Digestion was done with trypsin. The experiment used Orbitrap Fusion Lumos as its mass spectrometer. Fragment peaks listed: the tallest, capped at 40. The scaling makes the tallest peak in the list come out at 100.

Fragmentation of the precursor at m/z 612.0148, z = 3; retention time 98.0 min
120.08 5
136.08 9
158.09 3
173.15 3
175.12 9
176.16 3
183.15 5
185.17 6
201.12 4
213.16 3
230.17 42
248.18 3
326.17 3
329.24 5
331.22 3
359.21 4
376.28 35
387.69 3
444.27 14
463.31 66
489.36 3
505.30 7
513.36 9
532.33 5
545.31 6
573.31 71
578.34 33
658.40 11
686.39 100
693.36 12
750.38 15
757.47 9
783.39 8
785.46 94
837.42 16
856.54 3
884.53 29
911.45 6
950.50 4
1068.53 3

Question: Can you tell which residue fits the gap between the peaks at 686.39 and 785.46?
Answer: gap=99.07; residue=valine (V); residue mass=99.07

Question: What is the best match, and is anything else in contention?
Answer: (+229.16)-VDEIVVLSGDN(+0.98)SK(+229.16), 0.99

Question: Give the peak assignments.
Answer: 185.17 (int. IV-CO), 201.12 (int. LS), 213.16 (int. IV), 230.17 (intact tag), 329.24 (b1), 376.28 (y1), 444.27 (b2), 463.31 (y2), 545.31 (a3), 573.31 (b3), 578.34 (y3), 658.40 (a4), 686.39 (b4), 693.36 (y4), 750.38 (y5), 757.47 (a5), 785.46 (b5), 837.42 (y6), 856.54 (a6), 884.53 (b6), 950.50 (y7)